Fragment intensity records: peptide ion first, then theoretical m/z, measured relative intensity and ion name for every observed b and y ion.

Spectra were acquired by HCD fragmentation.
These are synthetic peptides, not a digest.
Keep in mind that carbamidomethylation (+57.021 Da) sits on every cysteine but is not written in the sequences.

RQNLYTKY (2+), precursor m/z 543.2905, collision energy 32
pk 182.081 100 "y(1)"
pk 256.651 20 "b(4)^2+"
pk 285.167 30 "b(2)"
pk 310.176 330 "y(2)"
pk 338.182 20 "b(5)^2+"
pk 388.706 80 "b(6)^2+"
pk 399.210 250 "b(3)"
pk 411.224 90 "y(3)"
pk 452.754 40 "b(7)^2+"
pk 512.294 639 "b(4)"
pk 574.287 40 "y(4)"
pk 675.357 999 "b(5)"
pk 776.405 999 "b(6)"
pk 904.500 170 "b(7)"

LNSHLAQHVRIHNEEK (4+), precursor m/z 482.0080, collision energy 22
pk 228.134 111 "b(2)"
pk 537.622 222 "y(13)^3+"
pk 550.625 333 "b(14)^3+"
pk 566.633 999 "y(14)^3+"
pk 581.310 111 "y(9)^2+"
pk 593.640 222 "b(15)^3+"
pk 604.647 999 "y(15)^3+"

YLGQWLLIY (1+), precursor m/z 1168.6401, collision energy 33
pk 277.155 999 "b(2)"
pk 295.165 130 "y(2)"
pk 334.176 310 "b(3)"
pk 462.235 569 "b(4)"
pk 648.314 699 "b(5)"
pk 761.398 739 "b(6)"
pk 874.482 370 "b(7)"
pk 987.566 90 "b(8)"
pk 1005.577 180 "y(8)"

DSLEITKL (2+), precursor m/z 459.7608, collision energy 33
pk 132.102 190 "y(1)"
pk 203.066 519 "b(2)"
pk 260.197 999 "y(2)"
pk 316.150 130 "b(3)"
pk 358.731 50 "y(6)^2+"
pk 361.245 879 "y(3)"
pk 445.193 200 "b(4)"
pk 474.329 689 "y(4)"
pk 558.277 20 "b(5)"
pk 603.371 969 "y(5)"
pk 659.325 10 "b(6)"
pk 716.455 290 "y(6)"
pk 803.487 30 "y(7)"

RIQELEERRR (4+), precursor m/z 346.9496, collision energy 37
pk 163.112 230 "y(3)^3+"
pk 166.114 120 "y(2)^2+"
pk 175.119 959 "y(1)"
pk 206.126 220 "y(4)^3+"
pk 244.164 150 "y(3)^2+"
pk 249.140 20 "y(5)^3+"
pk 270.192 999 "b(2)"
pk 286.835 40 "y(6)^3+"
pk 308.686 130 "y(4)^2+"
pk 331.220 40 "y(2)"
pk 352.193 130 "b(8)^3+"
pk 373.207 280 "y(5)^2+"
pk 398.251 470 "b(3)"
pk 429.749 200 "y(6)^2+"
pk 494.270 80 "y(7)^2+"
pk 527.294 220 "b(4)"
pk 558.299 20 "y(8)^2+"

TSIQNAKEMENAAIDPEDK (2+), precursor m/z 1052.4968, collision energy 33
pk 147.113 30 "y(1)"
pk 189.087 30 "b(2)"
pk 262.140 230 "y(2)"
pk 391.182 20 "y(3)"
pk 488.235 999 "y(4)"
pk 603.262 230 "y(5)"
pk 615.310 70 "b(6)"
pk 716.346 40 "y(6)"
pk 787.383 80 "y(7)"
pk 858.420 40 "y(8)"
pk 872.447 90 "b(8)"
pk 958.457 40 "y(17)^2+"
pk 972.463 40 "y(9)"
pk 1003.488 30 "b(9)"
pk 1101.506 30 "y(10)"
pk 1232.546 70 "y(11)"
pk 1361.589 80 "y(12)"
pk 1489.684 30 "y(13)"
pk 1616.758 80 "b(15)"

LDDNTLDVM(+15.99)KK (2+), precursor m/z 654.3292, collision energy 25
pk 147.113 170 "y(1)"
pk 229.118 240 "b(2)"
pk 275.208 130 "y(2)"
pk 344.145 180 "b(3)"
pk 422.243 120 "y(3)"
pk 425.739 60 "y(7)^2+"
pk 458.188 120 "b(4)"
pk 482.760 320 "y(8)^2+"
pk 521.312 370 "y(4)"
pk 540.274 999 "y(9)^2+"
pk 559.236 190 "b(5)"
pk 597.787 749 "y(10)^2+"
pk 636.339 410 "y(5)"
pk 672.320 50 "b(6)"
pk 749.423 480 "y(6)"
pk 787.347 140 "b(7)"
pk 850.470 330 "y(7)"
pk 886.415 70 "b(8)"
pk 964.513 170 "y(8)"
pk 1079.540 280 "y(9)"
pk 1161.546 60 "b(10)"
pk 1194.567 130 "y(10)"

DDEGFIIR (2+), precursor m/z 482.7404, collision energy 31
pk 175.119 240 "y(1)"
pk 231.061 450 "b(2)"
pk 288.203 250 "y(2)"
pk 360.104 50 "b(3)"
pk 401.287 410 "y(3)"
pk 417.125 40 "b(4)"
pk 548.355 240 "y(4)"
pk 564.194 10 "b(5)"
pk 605.377 999 "y(5)"
pk 734.420 509 "y(6)"
pk 849.446 20 "y(7)"

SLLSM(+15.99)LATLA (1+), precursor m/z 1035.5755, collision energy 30
pk 201.123 509 "b(2)"
pk 314.207 581 "b(3)"
pk 401.239 363 "b(4)"
pk 548.275 999 "b(5)"
pk 661.359 745 "b(6)"
pk 732.396 345 "b(7)"
pk 833.444 345 "b(8)"